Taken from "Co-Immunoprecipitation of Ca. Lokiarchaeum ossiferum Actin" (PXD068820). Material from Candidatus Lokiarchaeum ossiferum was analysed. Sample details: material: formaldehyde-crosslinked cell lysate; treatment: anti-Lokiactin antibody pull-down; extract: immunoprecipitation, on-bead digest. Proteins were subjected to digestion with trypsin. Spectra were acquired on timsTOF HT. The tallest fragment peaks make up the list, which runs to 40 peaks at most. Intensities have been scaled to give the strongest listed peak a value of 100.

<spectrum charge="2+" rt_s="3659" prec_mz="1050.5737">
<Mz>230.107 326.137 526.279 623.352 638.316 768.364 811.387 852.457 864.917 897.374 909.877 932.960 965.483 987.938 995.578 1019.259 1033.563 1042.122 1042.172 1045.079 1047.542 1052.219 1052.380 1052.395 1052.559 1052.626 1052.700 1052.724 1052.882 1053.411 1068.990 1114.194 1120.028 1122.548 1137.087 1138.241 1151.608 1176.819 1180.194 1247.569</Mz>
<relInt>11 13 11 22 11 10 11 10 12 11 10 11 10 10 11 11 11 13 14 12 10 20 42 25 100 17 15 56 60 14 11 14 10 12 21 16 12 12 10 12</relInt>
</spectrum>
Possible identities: {"[Gln->pyro-Glu]-QTQSPLEVAGIGSILPEHIK": 0.60}
Peaks accounted for: {"623.352": "y5", "638.316": "b6"}